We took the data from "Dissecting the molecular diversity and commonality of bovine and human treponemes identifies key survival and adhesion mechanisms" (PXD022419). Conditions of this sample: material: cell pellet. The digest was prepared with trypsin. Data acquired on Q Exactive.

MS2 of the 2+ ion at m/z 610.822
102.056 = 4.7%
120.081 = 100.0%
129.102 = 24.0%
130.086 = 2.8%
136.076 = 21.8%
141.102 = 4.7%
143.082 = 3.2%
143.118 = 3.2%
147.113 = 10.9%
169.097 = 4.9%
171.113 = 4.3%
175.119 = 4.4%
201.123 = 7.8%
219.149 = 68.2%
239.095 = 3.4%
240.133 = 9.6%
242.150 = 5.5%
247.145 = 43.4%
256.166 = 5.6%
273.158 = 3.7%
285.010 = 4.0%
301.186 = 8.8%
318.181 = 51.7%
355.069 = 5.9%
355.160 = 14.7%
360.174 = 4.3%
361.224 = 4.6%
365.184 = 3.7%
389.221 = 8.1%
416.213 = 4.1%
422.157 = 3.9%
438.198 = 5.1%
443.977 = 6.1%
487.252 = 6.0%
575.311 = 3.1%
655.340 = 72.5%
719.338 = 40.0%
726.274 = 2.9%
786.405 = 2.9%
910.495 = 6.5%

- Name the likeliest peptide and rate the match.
  FVAAIPAADM[Oxidation]AK
Chance of being right: 0.99

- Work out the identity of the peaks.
  - 120.081: imm F
- 655.340: y7-CH4SO
- 219.149: a2
- 318.181: b3
- 247.145: b2
- 719.338: y7
- 129.102: y1-H2O
- 355.160: internal-PAAD
- 147.113: y1
- 240.133: internal-PAA
- 301.186: y3-CH4SO
- 389.221: b4
- 201.123: y2-NH3
- 910.495: y10-CH4SO
- 487.252: y5-CH4SO
- 256.166: internal-AAI
- 242.150: internal-VAA
- 169.097: internal-PA
- 141.102: internal-PA-CO
- 361.224: a4
- 360.174: y7++
- 171.113: internal-VA
- 416.213: y4-CH4SO
- 365.184: y3
- 143.082: internal-AA
- 143.118: internal-VA-CO
- 130.086: y1-NH3

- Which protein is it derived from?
  Solute-binding protein family 5 domain-containing protein (TPHV1_70020, A0A0B7GZT4, Treponema phagedenis), residues 817 to 828 (other genes whose proteins hold it: 1).

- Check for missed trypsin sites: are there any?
  None were missed.

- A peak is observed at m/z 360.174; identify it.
  At m/z 360.174 the ion is y7++, which denotes the last 7 residues (PAADMAK), charge 2+.